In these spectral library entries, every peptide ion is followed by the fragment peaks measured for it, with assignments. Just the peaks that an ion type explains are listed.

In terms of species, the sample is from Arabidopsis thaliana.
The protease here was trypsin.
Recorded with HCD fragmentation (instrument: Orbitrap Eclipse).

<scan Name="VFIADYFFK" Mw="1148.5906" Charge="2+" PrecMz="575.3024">
<mzs>86.096 120.080 219.149 247.144 294.179 441.251 790.376 903.463</mzs>
<intensities>23 87 100 66 24 21 76 87</intensities>
<label>"imm. L/I" "imm. F" "a2" "b2" "y2" "y3" "y6" "y7"</label>
</scan>
Estimated confidence: 99%

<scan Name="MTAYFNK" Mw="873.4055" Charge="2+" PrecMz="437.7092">
<mzs>104.052 120.080 129.102 136.075 205.100 207.111 215.084 233.094 235.109 244.129 261.155 262.118 286.122 336.156 408.224 571.287 642.323 743.370</mzs>
<intensities>100 12 38 33 38 9 9 10 16 9 41 11 9 18 38 31 30 31</intensities>
<label>"imm. M" "imm. F" "y1-H2O" "imm. Y" "a2" "int(AY-CO)" "b2-H2O" "b2" "int(AY)" "y2-NH3" "y2" "int(FN)" "b3-H2O" "int(TAY)" "y3" "y4" "y5" "y6"</label>
</scan>
Estimated confidence: 99%

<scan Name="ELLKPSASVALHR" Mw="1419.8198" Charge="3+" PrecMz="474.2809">
<mzs>110.071 175.118 215.138 248.654 312.176 425.262 469.264 496.299 595.370 682.397 808.453 826.477 840.475 937.525</mzs>
<intensities>8 48 29 24 24 39 26 100 19 15 13 13 18 16</intensities>
<label>"imm. H" "y1" "a2" "y4 2+" "y2" "y3" "y9 2+" "y4" "y5" "y6" "b8-H2O" "b8" "y8" "y9"</label>
</scan>
Estimated confidence: 99%

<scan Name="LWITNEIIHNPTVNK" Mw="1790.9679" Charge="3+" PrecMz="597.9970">
<mzs>129.102 159.092 216.097 243.146 244.126 261.155 272.175 300.171 458.222 558.323 639.839 672.368 690.367 746.910 747.408 809.423 922.506 1035.598 1164.630</mzs>
<intensities>24 18 17 27 15 40 100 67 18 40 26 30 63 55 58 37 50 16 17</intensities>
<label>"y1-H2O" "imm. W" "int(TN)" "y2-H2O" "y2-NH3" "y2" "a2" "b2" "int(ITNE)" "y5" "y11 2+" "y6" "y12 2+" "y13 2+" "y13 2+ M+1" "y7" "y8" "y9" "y10"</label>
</scan>
Estimated confidence: 99%

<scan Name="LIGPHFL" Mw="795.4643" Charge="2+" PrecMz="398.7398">
<mzs>86.096 110.071 120.080 127.086 155.081 199.180 207.123 227.174 235.118 257.139 279.170 285.134 292.140 382.186 405.223 416.229 439.209 513.280 570.304 683.386</mzs>
<intensities>100 13 6 3 2 47 2 2 8 6 3 13 23 1 3 14 9 4 15 5</intensities>
<label>"imm. L/I" "imm. H" "imm. F" "int(GP-CO)" "int(GP)" "a2" "int(PH-CO)" "b2" "int(PH)" "int(HF-CO)" "y2" "int(HF)" "int(GPH)" "int(PHF)" "int(IGPH)" "y3" "int(GPHF)" "y4" "y5" "y6"</label>
</scan>
Estimated confidence: 99%

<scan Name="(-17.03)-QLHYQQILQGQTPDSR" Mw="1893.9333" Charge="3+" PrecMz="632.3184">
<mzs>110.070 175.118 186.087 237.619 242.150 262.150 287.133 362.182 391.184 435.707 457.204 474.229 497.253 525.245 575.277 653.304 703.336 742.352 753.368 760.356 781.361 870.402 871.391 888.417 894.444 1001.491 1007.523</mzs>
<intensities>4 20 9 18 8 68 6 21 17 6 6 33 8 23 23 35 18 14 7 71 100 12 28 51 63 13 12</intensities>
<label>"imm. H" "y1" "int(QG)" "y4 2+" "int(QI)" "y2" "int(GQT)" "b3" "b6 2+" "y8-H2O 2+" "y4-NH3" "y4" "a4" "b4" "y5" "b5" "y6" "y7-H2O" "a6" "y7" "b6" "y8-H2O" "y8-NH3" "y8" "b7" "y9" "b8"</label>
</scan>
Estimated confidence: 99%